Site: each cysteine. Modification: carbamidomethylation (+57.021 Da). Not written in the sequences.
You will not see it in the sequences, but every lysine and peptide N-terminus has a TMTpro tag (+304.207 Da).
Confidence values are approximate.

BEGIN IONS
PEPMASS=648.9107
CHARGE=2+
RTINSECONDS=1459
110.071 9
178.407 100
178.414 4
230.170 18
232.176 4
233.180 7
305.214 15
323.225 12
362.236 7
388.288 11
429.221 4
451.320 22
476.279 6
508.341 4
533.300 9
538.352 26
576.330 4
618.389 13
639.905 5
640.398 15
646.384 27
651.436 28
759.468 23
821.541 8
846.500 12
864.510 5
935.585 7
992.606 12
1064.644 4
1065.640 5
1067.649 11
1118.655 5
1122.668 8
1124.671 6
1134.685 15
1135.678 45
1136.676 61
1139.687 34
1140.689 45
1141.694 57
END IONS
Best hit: GNGILSK
Certainty: low
Other possibilities: GNGLISK (low)
Ion assignments for the first candidate: 651.436 (y3+), 646.384 (b4+), 538.352 (y2+), 759.468 (b5+), 451.320 (y1+), 305.214 (whole tag), 640.398 (parent-NH3++), 618.389 (a4+), 846.500 (b6+), 533.300 (b3+), 821.541 (y5+), 935.585 (y6+), 362.236 (b1+), 476.279 (b2+), 639.905 (parent-H2O++)

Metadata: Organism: Homo sapiens. The sample: strain: HCT116; material: cell lysate; extract: soluble fraction after 48-58 °C heat gradient; multiplexed treatments: water control, O-acetyl-ADP-ribose, ADP-ribose, nicotinamide, NAD, AMP (1 mM each). Protein cleavage by trypsin. These are HCD spectra acquired on Orbitrap Fusion Lumos.